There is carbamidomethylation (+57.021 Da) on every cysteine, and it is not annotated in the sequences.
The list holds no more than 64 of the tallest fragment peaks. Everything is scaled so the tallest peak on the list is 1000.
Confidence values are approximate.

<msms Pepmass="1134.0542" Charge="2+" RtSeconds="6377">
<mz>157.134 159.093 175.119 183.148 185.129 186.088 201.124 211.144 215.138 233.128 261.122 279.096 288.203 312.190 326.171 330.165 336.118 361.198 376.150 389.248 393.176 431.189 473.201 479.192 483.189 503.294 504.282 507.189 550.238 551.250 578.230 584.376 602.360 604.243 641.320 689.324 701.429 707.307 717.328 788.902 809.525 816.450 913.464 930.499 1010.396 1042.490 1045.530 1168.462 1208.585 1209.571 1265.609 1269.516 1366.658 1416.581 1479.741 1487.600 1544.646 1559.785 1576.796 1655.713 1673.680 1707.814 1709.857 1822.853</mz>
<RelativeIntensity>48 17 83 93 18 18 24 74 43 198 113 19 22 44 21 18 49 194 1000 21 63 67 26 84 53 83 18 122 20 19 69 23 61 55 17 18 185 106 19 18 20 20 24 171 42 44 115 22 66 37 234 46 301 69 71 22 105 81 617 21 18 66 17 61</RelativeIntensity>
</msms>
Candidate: AIPYDMPITGYDNDVVNTLR
Estimated probability: 99%
Other candidates: none in contention
Mods: none | Formula: C100H155N25O33S | Matched intensity: 76% | Order taken from the database: A1-I2, P3-Y4
Fragment annotation: a(2) = 157.134, y(1) = 175.119, int. IP-CO = 183.148, b(2) = 185.129, int. IP = 211.144, int. IT = 215.138, int. PY-CO = 233.128, int. PY = 261.122, int. YD = 279.096, y(2) = 288.203, int. PIT = 312.190, int. GYD = 336.118, int. PYD = 376.150, y(3) = 389.248, y(4) = 503.294, int. PYDM = 507.189, y(5) = 602.360, int. PYDMP = 604.243, y(6) = 701.429, int. PYDMPI = 717.328, y(14)^2+ = 788.902, y(7) = 816.450, y(8)-NH3 = 913.464, y(8) = 930.499, y(9) = 1045.530, y(10) = 1208.585, y(11) = 1265.609, y(12) = 1366.658, y(13) = 1479.741, y(14)-NH3 = 1559.785, y(14) = 1576.796, y(15) = 1707.814, y(16) = 1822.853

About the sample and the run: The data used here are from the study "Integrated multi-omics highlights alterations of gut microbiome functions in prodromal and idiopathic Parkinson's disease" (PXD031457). Fecal proteins reduced (DTT), alkylated (iodoacetamide), SP3 bead clean-up, trypsin digestion, two peptide elution fractions; nanoLC on Acclaim PepMap C18 coupled via TriVersa NanoMate to Q Exactive HF, full MS 350-1550 m/z at 120,000 resolution, label-free. Sample details: organism: human gut metagenome; material: feces. Protease: trypsin. Acquired on Q Exactive HF.